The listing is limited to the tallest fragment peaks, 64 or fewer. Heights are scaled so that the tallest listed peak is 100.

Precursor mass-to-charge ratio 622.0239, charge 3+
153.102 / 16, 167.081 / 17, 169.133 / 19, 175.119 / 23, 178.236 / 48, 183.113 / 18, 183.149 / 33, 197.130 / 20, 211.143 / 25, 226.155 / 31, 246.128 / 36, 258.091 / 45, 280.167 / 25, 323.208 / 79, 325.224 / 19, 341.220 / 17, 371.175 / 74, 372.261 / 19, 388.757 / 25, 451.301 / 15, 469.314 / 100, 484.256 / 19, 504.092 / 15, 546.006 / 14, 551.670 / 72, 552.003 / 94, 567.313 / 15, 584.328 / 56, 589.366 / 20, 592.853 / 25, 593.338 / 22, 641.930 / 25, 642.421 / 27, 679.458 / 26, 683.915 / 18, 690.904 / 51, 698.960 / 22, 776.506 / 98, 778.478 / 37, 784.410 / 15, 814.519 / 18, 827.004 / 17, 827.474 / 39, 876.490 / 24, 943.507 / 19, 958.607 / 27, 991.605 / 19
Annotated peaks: y3 +PKK 372.261; y4 +P 469.314; y6 +PL 679.458; y7 +P 776.506; y7++ 388.757; y8 +S(+79.97) 943.507; y10++ +KL 592.853; y12++ +PV 690.904; y14++ +C(+57.02)L 827.474; b2 +LP 211.143; b3 +C(+57.02) 371.175; b4 +L 484.256; y4-H2O 451.301; y9-H3PO4 958.607; y10-NH3++ 584.328; y14-H3PO4++ 778.478; y15-H3PO4++ 827.004; a2 183.149; p-H3PO4+++ 589.366; int. PV-CO 169.133; int. PV 197.130; int. PK 226.155; int. PC(+57.02) 258.091; int. PPK 323.208; int. PVK 325.224
Potential peptides:
1. LPC(+57.02)LPVKLS(+79.97)PPLPPKK, 99%
Chemical formula: C85H147N20O22PS | Calculated monoisotopic mass: 1863.0457 Da | Precursor error: +2.2 ppm | Explained intensity: 61% | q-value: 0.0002 | Taxon: Mus musculus

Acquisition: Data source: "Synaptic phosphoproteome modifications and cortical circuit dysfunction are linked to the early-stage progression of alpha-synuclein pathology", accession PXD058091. The sample was prepared from Mus musculus. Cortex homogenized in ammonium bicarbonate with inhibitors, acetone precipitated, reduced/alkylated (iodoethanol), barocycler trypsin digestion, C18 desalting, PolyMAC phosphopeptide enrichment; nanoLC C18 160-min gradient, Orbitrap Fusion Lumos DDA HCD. Digestion was done with trypsin. Note that the data were acquired on Orbitrap Fusion Lumos with HCD fragmentation.